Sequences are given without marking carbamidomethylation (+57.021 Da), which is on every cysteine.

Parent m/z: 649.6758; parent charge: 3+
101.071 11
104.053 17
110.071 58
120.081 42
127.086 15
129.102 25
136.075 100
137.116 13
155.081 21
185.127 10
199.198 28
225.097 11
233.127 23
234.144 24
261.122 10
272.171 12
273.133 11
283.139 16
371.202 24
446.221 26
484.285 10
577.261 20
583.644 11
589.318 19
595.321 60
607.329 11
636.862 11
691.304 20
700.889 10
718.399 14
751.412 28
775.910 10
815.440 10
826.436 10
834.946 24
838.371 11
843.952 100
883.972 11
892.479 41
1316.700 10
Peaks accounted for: y2 +SK (234.144) | y3 +H (371.202) | y4 +L (484.285) | y6 +PH (718.399) | y11^2 (636.862) | y12^2 +Q (700.889) | y13^2 +T (751.412) | y14^2 +Q (815.440) | y15^2 +G (843.952) | y16^2 +P (892.479) | y16^3 (595.321) | b2 +YP (261.122) | y1-H2O (129.102) | y15-H2O^2 (834.946) | y16-NH3^2 (883.972) | a2 (233.127) | int(PG-CO) (127.086) | int(PG) (155.081) | int(HS) (225.097) | int(PGQ) (283.139) | imm Q (101.071) | imm H (110.071) | imm Y (136.075)
Hits:
#1 YPGQTQGLDRLPHLHSK (very high, 99%)
Modifications: none | Precursor error: -3.4 ppm | Matched intensity: 70% | From protein: Spermatogenesis-associated protein 2 (SPATA2, Q9UM82) | Taxon: Homo sapiens | Order not fixed by the main ion series: G7-L11, P12-H13, S16-K17

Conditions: In terms of species, the sample is from Homo sapiens. The sample: strain: HEK293; material: cells; method: SILAC labelling; fraction: 04. The protease here was trypsin. The fragmentation method was HCD.